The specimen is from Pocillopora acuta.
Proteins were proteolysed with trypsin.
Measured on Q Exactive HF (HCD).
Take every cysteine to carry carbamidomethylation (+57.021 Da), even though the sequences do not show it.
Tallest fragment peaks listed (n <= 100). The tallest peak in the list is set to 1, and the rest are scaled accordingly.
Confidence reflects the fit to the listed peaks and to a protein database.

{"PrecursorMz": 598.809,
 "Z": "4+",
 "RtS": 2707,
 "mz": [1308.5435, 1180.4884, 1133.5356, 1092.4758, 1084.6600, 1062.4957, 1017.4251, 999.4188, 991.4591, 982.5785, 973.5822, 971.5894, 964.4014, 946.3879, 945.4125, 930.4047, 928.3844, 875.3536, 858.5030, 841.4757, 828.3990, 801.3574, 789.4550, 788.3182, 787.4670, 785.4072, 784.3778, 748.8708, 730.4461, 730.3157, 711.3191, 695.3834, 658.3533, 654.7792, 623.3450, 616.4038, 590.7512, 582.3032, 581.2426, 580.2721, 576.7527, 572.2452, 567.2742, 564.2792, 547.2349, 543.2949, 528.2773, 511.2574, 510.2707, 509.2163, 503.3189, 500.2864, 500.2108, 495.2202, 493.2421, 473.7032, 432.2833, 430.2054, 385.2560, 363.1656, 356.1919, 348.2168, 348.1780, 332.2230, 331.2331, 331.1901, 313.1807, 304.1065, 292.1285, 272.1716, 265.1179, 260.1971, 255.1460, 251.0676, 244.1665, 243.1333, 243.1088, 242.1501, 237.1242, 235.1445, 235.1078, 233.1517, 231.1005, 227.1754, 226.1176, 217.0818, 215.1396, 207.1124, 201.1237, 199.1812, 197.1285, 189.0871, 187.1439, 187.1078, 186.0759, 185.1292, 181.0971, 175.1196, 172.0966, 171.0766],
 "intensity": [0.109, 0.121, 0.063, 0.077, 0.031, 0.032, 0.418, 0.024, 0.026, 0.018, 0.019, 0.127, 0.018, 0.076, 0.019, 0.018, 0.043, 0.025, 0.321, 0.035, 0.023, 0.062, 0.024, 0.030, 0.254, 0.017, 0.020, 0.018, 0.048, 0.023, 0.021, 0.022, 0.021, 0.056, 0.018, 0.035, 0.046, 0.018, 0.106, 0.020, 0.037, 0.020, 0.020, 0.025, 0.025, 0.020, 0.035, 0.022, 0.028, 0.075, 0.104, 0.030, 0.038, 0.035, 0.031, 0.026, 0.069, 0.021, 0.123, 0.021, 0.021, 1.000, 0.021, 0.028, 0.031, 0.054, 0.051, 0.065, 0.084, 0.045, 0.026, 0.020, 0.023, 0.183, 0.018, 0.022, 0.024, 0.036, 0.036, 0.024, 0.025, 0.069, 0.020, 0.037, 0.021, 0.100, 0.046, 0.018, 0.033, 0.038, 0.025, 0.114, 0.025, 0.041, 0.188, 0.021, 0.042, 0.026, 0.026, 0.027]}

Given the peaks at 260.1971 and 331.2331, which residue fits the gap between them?
Taking the difference yields 71.0360, in agreement with alanine (A), residue mass 71.0371.

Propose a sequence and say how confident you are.
1. SEFTDHASAAYQILAGNLATAIK: 99%

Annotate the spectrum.
260.1971 -> y2; 331.2331 -> y3; 432.2833 -> y4; 503.3189 -> y5; 616.4038 -> y6; 730.4461 -> y7; 787.4670 -> y8; 858.5030 -> y9; 971.5894 -> y10; 217.0818 -> b2; 788.3182 -> b7; 875.3536 -> b8; 946.3879 -> b9; 473.7032 -> b9(2+); 1017.4251 -> b10; 509.2163 -> b10(2+); 1180.4884 -> b11; 590.7512 -> b11(2+); 1308.5435 -> b12; 654.7792 -> b12(2+); 711.3191 -> b13(2+); 841.4757 -> y9-NH3; 928.3844 -> b9-H2O; 999.4188 -> b10-H2O; 500.2108 -> b10-H2O(2+); 189.0871 -> a2; 242.1501 -> internal-LAG; 243.1088 -> internal-AGN; 356.1919 -> internal-LAGN; 363.1656 -> internal-AYQ